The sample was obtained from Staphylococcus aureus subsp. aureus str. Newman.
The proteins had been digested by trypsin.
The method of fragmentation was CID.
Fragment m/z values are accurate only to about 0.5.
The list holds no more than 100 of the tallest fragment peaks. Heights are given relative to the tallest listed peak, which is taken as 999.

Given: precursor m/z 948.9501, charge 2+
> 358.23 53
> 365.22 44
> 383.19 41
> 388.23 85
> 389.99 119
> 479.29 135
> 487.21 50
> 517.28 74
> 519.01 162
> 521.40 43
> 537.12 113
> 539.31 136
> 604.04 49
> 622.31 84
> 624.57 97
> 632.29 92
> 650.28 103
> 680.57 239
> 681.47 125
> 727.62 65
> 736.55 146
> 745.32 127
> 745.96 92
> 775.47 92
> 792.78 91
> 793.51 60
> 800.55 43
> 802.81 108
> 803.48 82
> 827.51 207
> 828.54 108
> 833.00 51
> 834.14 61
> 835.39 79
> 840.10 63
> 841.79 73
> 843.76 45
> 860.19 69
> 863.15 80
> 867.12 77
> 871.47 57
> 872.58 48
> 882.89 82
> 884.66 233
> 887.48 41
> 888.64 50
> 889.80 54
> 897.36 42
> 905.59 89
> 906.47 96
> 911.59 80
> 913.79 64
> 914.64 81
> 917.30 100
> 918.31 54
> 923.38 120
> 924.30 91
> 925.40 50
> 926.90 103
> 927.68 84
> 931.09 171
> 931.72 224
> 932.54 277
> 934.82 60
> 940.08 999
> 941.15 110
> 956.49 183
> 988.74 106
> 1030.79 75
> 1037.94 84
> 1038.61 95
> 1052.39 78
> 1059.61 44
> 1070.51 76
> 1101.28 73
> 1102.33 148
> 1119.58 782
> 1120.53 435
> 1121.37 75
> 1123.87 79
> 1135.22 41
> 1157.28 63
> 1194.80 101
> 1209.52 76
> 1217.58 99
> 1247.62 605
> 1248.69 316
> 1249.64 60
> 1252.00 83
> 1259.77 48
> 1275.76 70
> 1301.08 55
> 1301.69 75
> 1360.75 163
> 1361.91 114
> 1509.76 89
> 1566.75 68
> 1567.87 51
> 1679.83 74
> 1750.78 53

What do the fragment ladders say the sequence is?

Charge 2+ and m/z 948.9501 put the neutral mass of the precursor at 1895.886 Da.

The y series is read from the C-terminus and starts from water plus a proton (19.018):
y(n) 388.23: +369.21 = a gap of unknown composition
y(n) 517.28: +129.05 = E
y(n) 827.51: +310.23 = a gap consistent with F + Y, or M(+15.99) + Y
y(n) 956.49: +128.98 = E
y(n) 1119.58: +163.09 = Y
y(n) 1247.62: +128.04 = K/Q
y(n) 1360.75: +113.13 = L/I
Spacing between the final y ion and MH+: 536.14 = a gap of unknown composition

b ions: N-terminus first, starting mass one proton (1.007):
b(n) 537.12: +536.11 = a gap of unknown composition
b(n) 650.28: +113.16 = L/I
b(n) 1070.51: +420.23 = a gap of unknown composition
b(n) 1217.58: +147.07 = F
b(n) 1509.76: +292.18 = a gap consistent with E + Y
b(n) 1566.75: +56.99 = G
b(n) 1679.83: +113.08 = L/I
b(n) 1750.78: +70.95 = A
Taking water and the last b ion from MH+ leaves 128.10 = K/Q

Across the two ladders, b 1217.58 to the complement of y 517.28: 163.04 = Y

What the steps support is [gap 536.11]L(K/Q)YEFYEGLA(K/Q); they leave the rest open. L = Leu or Ile.

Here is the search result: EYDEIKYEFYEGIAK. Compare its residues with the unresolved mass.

Gap 536.11 -> EYDE (536.175)
Calculated mass 1895.883 Da; observed 1895.886 Da.

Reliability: 0.99
Fragment matches:
| m/z | ion |
|---|---|
| 388.23 | y(4) |
| 517.28 | y(5) |
| 827.51 | y(7) |
| 956.49 | y(8) |
| 1119.58 | y(9) |
| 1247.62 | y(10) |
| 624.57 | y(10)^2 |
| 1360.75 | y(11) |
| 745.32 | y(12)^2 |
| 884.66 | y(14)^2 |
| 537.12 | b(4) |
| 650.28 | b(5) |
| 1070.51 | b(8) |
| 1217.58 | b(9) |
| 1509.76 | b(11) |
| 1566.75 | b(12) |
| 1679.83 | b(13) |
| 1750.78 | b(14) |
| 736.55 | y(12)-H2O^2 |
| 632.29 | b(5)-H2O |
| 923.38 | b(7)-H2O |
| 1052.39 | b(8)-H2O |
| 622.31 | a(5) |
| 940.08 | p-H2O^2 |
| 828.54 | y(7) 13C |
| 924.30 | b(7)-H2O 13C |
| 1120.53 | y(9) 13C |
| 1248.69 | y(10) 13C |
| 1361.91 | y(11) 13C |
| 1567.87 | b(12) 13C |